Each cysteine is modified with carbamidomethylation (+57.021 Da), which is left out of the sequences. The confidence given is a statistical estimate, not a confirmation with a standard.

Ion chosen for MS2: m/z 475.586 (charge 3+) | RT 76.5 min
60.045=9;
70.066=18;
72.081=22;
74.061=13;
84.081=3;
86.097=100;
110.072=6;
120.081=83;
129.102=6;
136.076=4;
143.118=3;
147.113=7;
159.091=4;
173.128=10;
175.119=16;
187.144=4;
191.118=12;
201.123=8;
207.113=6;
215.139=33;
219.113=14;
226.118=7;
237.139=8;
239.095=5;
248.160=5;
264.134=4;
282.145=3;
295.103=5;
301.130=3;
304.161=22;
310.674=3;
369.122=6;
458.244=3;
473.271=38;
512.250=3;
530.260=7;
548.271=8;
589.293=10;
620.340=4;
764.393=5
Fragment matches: y1 at 147.113; y1++ at 74.061; y2 at 248.160; y4 at 473.271; y4++ at 237.139; y5 at 620.340; y5++ at 310.674; y7 at 764.393; b5 at 548.271; y1-H2O at 129.102; b5-H2O at 530.260; internal TI-CO at 187.144; internal TI at 215.139; internal PQ at 226.118; immonium S at 60.045; immonium P at 70.066; immonium K-NH3 at 84.081; immonium L/I at 86.097; immonium F at 120.081
Peptide: FPTTTIGSFPQTK
Match probability: 99%
Could also be: -
PTMs: none
Share of listed intensity explained: 68%
Backbone bonds with an ion: 6 of 12
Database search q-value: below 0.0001
Source protein: 5-methyltetrahydropteroyltriglutamate--homocysteine S-methyltransferase (CNAG_01890, J9VXF1)
Position in protein: 434-446
Organism: Cryptococcus neoformans
Measured neutral mass: 1423.736 Da
Residues the ladder does not order: F1-T5, G7-S8, P10-Q11

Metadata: Sample source (organism): Cryptococcus neoformans VNI. Recorded for this sample: strain: clinical isolate 2807 (VNI); material: cytoplasmic protein extract of yeast cells; medium: minimal medium. Protease for the digest: trypsin. Instrument | Q Exactive HF.